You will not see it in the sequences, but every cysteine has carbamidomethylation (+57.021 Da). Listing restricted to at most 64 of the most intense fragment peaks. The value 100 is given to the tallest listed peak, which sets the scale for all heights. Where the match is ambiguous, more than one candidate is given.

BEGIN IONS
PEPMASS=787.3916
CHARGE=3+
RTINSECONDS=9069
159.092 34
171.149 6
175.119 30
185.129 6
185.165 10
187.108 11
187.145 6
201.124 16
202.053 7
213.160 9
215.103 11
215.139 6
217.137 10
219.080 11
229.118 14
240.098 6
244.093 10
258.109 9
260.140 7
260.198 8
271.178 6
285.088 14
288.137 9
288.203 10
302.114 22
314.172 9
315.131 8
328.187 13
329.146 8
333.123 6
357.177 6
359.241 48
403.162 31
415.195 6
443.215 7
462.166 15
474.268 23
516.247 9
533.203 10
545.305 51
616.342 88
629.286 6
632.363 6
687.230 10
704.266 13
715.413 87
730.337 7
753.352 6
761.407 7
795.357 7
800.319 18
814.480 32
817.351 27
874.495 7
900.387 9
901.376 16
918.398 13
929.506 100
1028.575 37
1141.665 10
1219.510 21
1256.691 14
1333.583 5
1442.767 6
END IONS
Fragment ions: 175.119 -> y1 +R | 288.203 -> y2 +I | 359.241 -> y3 +A | 474.268 -> y4 +D | 545.305 -> y5 +A | 616.342 -> y6 +A | 715.413 -> y7 +V | 814.480 -> y8 +V | 929.506 -> y9 +D | 1028.575 -> y10 +V | 1141.665 -> y11 +L | 1256.691 -> y12 +D | 1442.767 -> y13 +W | 219.080 -> b2 +AM[Oxidation] | 333.123 -> b3 +N | 462.166 -> b4 +E | 533.203 -> b5 +A | 704.266 -> b7 +GN | 817.351 -> b8 +I | 918.398 -> b9 +T | 1219.510 -> b11 +WD | 271.178 -> y2-NH3 | 753.352 -> b8-CH4SO | 800.319 -> b8-NH3 | 900.387 -> b9-H2O | 901.376 -> b9-NH3 | 185.129 -> int(AI) | 185.165 -> int(LV-CO) | 187.108 -> int(VD-CO) | 187.145 -> int(IT-CO) | 201.124 -> int(DL-CO) | 213.160 -> int(LV) | 215.103 -> int(VD) | 215.139 -> int(IT) | 229.118 -> int(DL) | 240.098 -> int(EAG-H2O) | 244.093 -> int(NE) | 258.109 -> int(EAG) | 260.140 -> int(TW-CO) | 288.137 -> int(TW) | 302.114 -> int(WD) | 314.172 -> int(VDV) | 315.131 -> int(NEA) | 328.187 -> int(DLV) | 329.146 -> int(AADA) | 357.177 -> int(VAAD) | 403.162 -> int(TWD) | 415.195 -> int(WDL) | 443.215 -> int(DLVD) | 516.247 -> int(ITWD) | 159.092 -> imm(W)
Candidate: AM[Oxidation]NEAGNITWDLVDVVAADAIR
Probability correct: 0.99
Modifications: oxidation on M2
Chemical formula: C101H162N28O35S
Theoretical neutral mass: 2359.1478 Da
Mass error: +2.2 ppm
Matched intensity: 91%
Bonds covered: 19 of 21
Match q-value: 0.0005
Observed mass: 2359.153 Da
Residues the ladder does not order: A1-M2, G6-N7

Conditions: Proteolytic enzyme: trypsin. Instrument of acquisition: Q Exactive.